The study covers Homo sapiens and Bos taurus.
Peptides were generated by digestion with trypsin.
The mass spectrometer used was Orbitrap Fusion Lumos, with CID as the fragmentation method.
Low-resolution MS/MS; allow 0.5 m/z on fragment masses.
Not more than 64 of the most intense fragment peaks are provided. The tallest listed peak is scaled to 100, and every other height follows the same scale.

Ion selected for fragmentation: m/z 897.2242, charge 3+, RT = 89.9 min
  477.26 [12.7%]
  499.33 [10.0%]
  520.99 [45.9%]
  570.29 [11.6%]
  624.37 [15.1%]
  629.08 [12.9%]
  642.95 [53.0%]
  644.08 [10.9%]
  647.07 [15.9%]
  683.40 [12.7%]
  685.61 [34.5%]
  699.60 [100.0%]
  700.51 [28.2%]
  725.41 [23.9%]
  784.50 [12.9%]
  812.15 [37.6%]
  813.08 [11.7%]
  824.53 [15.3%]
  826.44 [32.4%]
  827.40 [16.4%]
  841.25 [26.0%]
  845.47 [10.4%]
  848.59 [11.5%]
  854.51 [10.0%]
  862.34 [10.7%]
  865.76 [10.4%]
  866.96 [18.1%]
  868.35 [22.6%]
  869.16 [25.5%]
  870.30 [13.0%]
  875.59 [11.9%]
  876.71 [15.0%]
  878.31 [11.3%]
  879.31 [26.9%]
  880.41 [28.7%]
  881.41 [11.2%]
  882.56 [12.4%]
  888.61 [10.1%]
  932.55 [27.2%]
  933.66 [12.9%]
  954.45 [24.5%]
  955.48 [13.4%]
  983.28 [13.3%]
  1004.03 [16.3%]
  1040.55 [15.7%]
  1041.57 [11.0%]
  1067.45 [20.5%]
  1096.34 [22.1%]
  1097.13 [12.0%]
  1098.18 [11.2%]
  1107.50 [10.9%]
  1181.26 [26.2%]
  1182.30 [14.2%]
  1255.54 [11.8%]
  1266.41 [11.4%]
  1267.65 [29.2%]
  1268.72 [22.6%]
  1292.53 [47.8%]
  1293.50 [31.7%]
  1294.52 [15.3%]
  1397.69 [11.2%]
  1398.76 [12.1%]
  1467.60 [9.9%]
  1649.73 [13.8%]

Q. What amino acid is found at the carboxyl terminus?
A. It is lysine (K).

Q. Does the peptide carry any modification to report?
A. Yes, the peptide bears a TMT 6/10/11-plex tag on the N-terminus, a TMT 6/10/11-plex tag on K6 and a TMT 6/10/11-plex tag on K18.

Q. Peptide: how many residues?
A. It contains 18 residues.

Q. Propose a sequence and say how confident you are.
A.
1. (+229.16)-VGIALK(+229.16)PFLPQLQTTFTK(+229.16): 0.99

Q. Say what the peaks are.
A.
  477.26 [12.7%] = y2
  499.33 [10.0%] = b3
  520.99 [45.9%] = b6(2+)
  570.29 [11.6%] = b4
  624.37 [15.1%] = y3
  629.08 [12.9%] = ?
  642.95 [53.0%] = b8(2+)
  644.08 [10.9%] = ?
  647.07 [15.9%] = y9(2+)
  683.40 [12.7%] = b5
  685.61 [34.5%] = ?
  699.60 [100.0%] = b9(2+)
  700.51 [28.2%] = ?
  725.41 [23.9%] = y4
  784.50 [12.9%] = ?
  812.15 [37.6%] = b11(2+)
  813.08 [11.7%] = ?
  824.53 [15.3%] = ?
  826.44 [32.4%] = y5
  827.40 [16.4%] = y5 isotope
  841.25 [26.0%] = ?
  845.47 [10.4%] = ?
  848.59 [11.5%] = ?
  854.51 [10.0%] = ?
  862.34 [10.7%] = ?
  865.76 [10.4%] = ?
  866.96 [18.1%] = ?
  868.35 [22.6%] = b12(2+)
  869.16 [25.5%] = ?
  870.30 [13.0%] = ?
  875.59 [11.9%] = ?
  876.71 [15.0%] = ?
  878.31 [11.3%] = ?
  879.31 [26.9%] = ?
  880.41 [28.7%] = ?
  881.41 [11.2%] = ?
  882.56 [12.4%] = ?
  888.61 [10.1%] = ?
  932.55 [27.2%] = b13(2+)
  933.66 [12.9%] = ?
  954.45 [24.5%] = y6
  955.48 [13.4%] = y6 isotope
  983.28 [13.3%] = b14(2+)
  1004.03 [16.3%] = y13(2+)
  1040.55 [15.7%] = b6
  1041.57 [11.0%] = b6 isotope
  1067.45 [20.5%] = y7
  1096.34 [22.1%] = y15(2+)
  1097.13 [12.0%] = ?
  1098.18 [11.2%] = ?
  1107.50 [10.9%] = b16(2+)
  1181.26 [26.2%] = y17(2+)
  1182.30 [14.2%] = ?
  1255.54 [11.8%] = ?
  1266.41 [11.4%] = ?
  1267.65 [29.2%] = b8-17
  1268.72 [22.6%] = b8-17 isotope
  1292.53 [47.8%] = y9
  1293.50 [31.7%] = y9 isotope
  1294.52 [15.3%] = ?
  1397.69 [11.2%] = b9
  1398.76 [12.1%] = b9 isotope
  1467.60 [9.9%] = ?
  1649.73 [13.8%] = y12

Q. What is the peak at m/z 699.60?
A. For m/z 699.60, the assignment is b9(2+): the first 9 residues (VGIALKPFL), charge 2+.

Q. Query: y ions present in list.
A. y2, y3, y4, y5, y6, y7, y9, y12, y13, y15 and y17.

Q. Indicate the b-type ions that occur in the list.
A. b3, b4, b5, b6, b8, b9, b11, b12, b13, b14 and b16.